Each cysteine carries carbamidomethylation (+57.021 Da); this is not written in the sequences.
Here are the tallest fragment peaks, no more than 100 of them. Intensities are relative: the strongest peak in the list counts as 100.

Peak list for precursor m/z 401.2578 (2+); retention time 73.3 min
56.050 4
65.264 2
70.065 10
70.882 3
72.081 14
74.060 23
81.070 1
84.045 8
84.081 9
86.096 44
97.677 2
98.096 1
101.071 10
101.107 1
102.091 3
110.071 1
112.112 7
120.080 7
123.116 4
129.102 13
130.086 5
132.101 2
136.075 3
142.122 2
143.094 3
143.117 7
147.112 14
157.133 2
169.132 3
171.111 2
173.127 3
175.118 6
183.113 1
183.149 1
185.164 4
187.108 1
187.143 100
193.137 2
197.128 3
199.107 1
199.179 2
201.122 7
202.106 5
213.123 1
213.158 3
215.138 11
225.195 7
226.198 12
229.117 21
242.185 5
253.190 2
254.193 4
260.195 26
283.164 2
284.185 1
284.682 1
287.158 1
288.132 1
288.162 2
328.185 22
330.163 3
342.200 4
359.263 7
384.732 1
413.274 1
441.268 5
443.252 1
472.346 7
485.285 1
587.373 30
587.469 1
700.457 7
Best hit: TLDLLVK
Assignment confidence: more likely than not
Lower-ranked matches: TLDLVLK - less likely
Peak assignments (first sequence):
* 72.081 = immonium V
* 74.060 = a1
* 84.081 = immonium K-17
* 86.096 = immonium L/I
* 101.107 = immonium K
* 129.102 = y1-18
* 130.086 = y1-17
* 147.112 = y1
* 185.164 = internal-LV-28
* 187.143 = a2
* 197.128 = b2-18
* 201.122 = internal-LD-28
* 213.158 = internal-LV
* 215.138 = b2
* 229.117 = internal-LD
* 330.163 = b3
* 342.200 = internal-LDL
* 359.263 = y3
* 441.268 = internal-DLLV
* 443.252 = b4
* 472.346 = y4
* 587.373 = y5
* 700.457 = y6

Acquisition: Cleavage enzyme: trypsin. Instrument used: Q Exactive Plus. Fragmentation used: HCD.